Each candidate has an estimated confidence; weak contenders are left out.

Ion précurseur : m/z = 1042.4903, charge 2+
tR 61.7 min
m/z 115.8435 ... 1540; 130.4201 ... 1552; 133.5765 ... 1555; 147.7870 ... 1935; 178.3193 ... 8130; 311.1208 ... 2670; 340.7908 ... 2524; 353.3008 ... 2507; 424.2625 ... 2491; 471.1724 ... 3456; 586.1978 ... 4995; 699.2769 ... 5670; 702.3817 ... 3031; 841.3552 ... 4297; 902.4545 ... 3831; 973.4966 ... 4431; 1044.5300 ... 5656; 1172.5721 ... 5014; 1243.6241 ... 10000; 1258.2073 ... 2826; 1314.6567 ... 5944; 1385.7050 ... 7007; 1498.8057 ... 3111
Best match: DPEEDIAAAQAAAEGGEGGVVK
Reliability: 90%
PTMs: none; Chemical formula: C86H138N24O36; Calculated monoisotopic mass: 2082.9706 Da; Precursor mass error: -2.2 ppm; Explained intensity: 71%; Cleavages seen: 10 of 21; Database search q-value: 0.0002; Observed mass: 2082.966 Da; Order not fixed by the main ion series: D1-E4, A13-E14, G15-K22
Explained peaks: [(1243.62, "y14"), (1385.71, "y16"), (1314.66, "y15"), (699.28, "b6"), (1044.53, "y12"), (1172.57, "y13"), (586.20, "b5"), (973.50, "y11"), (841.36, "b8"), (902.45, "y10"), (471.17, "b4"), (1498.81, "y17"), (702.38, "y8")]

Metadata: Species listed for the study: Yarrowia lipolytica and Rhodotorula toruloides. Conditions of this sample: strain: IFO0880; material: cells; method: label-free data-dependent acquisition, Orbitrap Fusion Lumos. enzyme=trypsin. Ions fragmented via HCD.